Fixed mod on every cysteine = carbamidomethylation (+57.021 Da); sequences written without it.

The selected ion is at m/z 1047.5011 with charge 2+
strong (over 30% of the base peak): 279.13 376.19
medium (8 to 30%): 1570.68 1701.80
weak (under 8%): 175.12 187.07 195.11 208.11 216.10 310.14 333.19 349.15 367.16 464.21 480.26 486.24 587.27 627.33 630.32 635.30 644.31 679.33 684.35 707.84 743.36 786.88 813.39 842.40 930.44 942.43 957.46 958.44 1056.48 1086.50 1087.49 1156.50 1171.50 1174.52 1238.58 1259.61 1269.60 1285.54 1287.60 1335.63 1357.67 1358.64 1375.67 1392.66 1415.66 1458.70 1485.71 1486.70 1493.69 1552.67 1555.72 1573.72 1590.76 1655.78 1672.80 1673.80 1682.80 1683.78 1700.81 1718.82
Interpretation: QPTGPPPYHESLAGASQPPY 60%
Measured neutral mass: 2092.988 Da
Annotation: int(PP) = 195.11, b(2)-H2O = 208.11, int(SQ) = 216.10, y(2) = 279.13, b(3)-NH3 = 310.14, b(4)-NH3 = 367.16, y(3) = 376.19, b(5)-NH3 = 464.21, y(4)-H2O = 486.24, b(11)-H2O 2+ = 587.27, y(6)-H2O = 644.31, b(13)-H2O 2+ = 679.33, b(14)-H2O 2+ = 707.84, b(15)-H2O 2+ = 743.36, b(16)-H2O 2+ = 786.88, b(9)-H2O = 957.46, b(9)-NH3 = 958.44, b(10)-H2O = 1086.50, b(10)-NH3 = 1087.49, b(11)-NH3 = 1174.52, y(12)-H2O = 1238.58, b(12)-NH3 = 1287.60, b(13)-H2O = 1357.67, b(13)-NH3 = 1358.64, b(13) = 1375.67, b(14)-NH3 = 1415.66, b(15)-H2O = 1485.71, b(15)-NH3 = 1486.70, b(16)-NH3 = 1573.72, b(16) = 1590.76, b(17)-H2O = 1700.81, b(17)-NH3 = 1701.80, b(17) = 1718.82

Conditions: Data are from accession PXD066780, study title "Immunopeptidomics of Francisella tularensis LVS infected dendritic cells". The study identifies MHC class II peptides from Francisella tularensis presented by mouse bone marrow-derived dendritic cells infected with the LVS strain or its dsbA deletion mutant, with lipopolysaccharide-stimulated uninfected cells as controls. It also compares the proteomes of in vitro cultured LVS and LVS dsbA mutant bacteria by label-free quantitation. The spectra come from peptides that were not subjected to protease digestion. Acquired on Q Exactive.